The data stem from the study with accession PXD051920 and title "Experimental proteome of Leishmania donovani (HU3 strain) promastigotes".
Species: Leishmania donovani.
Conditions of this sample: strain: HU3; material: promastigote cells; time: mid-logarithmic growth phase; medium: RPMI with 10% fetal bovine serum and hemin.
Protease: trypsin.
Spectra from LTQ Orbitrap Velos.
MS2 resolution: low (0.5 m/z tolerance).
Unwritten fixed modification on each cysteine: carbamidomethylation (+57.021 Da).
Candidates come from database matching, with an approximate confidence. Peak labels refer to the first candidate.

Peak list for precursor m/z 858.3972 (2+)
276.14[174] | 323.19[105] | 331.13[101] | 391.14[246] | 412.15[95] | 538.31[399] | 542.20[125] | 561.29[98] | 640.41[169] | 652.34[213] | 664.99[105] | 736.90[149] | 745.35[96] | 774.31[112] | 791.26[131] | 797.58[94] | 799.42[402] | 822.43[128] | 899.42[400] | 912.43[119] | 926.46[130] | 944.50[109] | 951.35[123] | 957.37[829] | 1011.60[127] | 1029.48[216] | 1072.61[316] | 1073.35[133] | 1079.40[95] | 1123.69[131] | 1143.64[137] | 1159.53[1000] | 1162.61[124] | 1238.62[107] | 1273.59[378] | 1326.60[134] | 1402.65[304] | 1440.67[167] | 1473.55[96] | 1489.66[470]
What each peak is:
y2+ 276.14
y3+ 391.14
y4+ 538.31
y5+ 652.34
y6+ 799.42
y8+ 957.37
y9+ 1072.61
y10+ 1159.53
y11+ 1273.59
y12+ 1402.65
y13+ 1489.66
y13++ 745.35
b13+ 1440.67
b9-H2O+ 899.42
Peptide matches:
#1 LLSENSDGTFNFDEK, probability 0.99
Theoretical neutral mass: 1714.7686 Da | Mass error: +6.5 ppm | Order taken from the database: G8-T9, E14-K15